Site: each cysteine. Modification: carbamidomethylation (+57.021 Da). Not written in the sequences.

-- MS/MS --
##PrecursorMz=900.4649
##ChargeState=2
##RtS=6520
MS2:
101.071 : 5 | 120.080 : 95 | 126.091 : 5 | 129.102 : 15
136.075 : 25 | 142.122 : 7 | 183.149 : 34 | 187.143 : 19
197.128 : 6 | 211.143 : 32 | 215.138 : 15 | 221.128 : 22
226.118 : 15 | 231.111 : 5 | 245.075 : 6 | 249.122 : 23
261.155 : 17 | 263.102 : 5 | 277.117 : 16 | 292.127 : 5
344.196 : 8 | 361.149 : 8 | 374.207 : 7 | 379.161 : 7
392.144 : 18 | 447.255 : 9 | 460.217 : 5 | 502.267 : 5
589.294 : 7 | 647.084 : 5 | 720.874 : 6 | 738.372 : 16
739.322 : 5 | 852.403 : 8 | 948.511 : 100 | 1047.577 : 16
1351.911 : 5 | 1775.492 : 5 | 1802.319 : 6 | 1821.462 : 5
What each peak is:
- 261.16: y2
- 447.26: y4
- 738.37: y6
- 948.51: y8
- 1047.58: y9
- 215.14: b2
- 852.40: b7
- 129.10: y1-H2O
- 197.13: b2-H2O
- 344.20: b3-H2O
- 187.14: a2
- 183.15: internal PI-CO
- 211.14: internal PI
- 221.13: internal TF-CO
- 231.11: internal TF-H2O
- 245.08: internal ED
- 249.12: internal TF
- 263.10: internal DF
- 277.12: internal FE
- 292.13: internal YQ
- 361.15: internal YQS-H2O
- 374.21: internal PIY
- 379.16: internal YQS
- 392.14: internal FED
- 502.27: internal PIYQ
- 589.29: internal PIYQS
- 101.07: imm(Q)
- 120.08: imm(F)
- 136.08: imm(Y)
Putative peptide: ITFEDFVPIYQSVNK (90%)
Mods: none
Chemical formula: C85H126N18O25
Error: +0.6 ppm
Backbone bonds with an ion: 6 of 14
Source protein: BMA-MLC-5 (bma-mlc-5, A0A0K0JK73)
Organism: Brugia malayi
Observed mass: 1798.915 Da
Order not shown by the fragments: I1-T2, F3-F6, P8-I9, Y10-Q11, S12-V13, N14-K15

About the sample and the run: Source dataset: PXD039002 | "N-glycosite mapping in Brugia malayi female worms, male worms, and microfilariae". Species sampled: Brugia malayi. Experimental condition: material: whole worms; time: adult female; treatment: PNGase F deglycosylation in 18O water; extract: total tryptic peptides (no enrichment). The enzyme used for digestion was trypsin. Peptides were fragmented with HCD and the spectra were recorded on Q Exactive.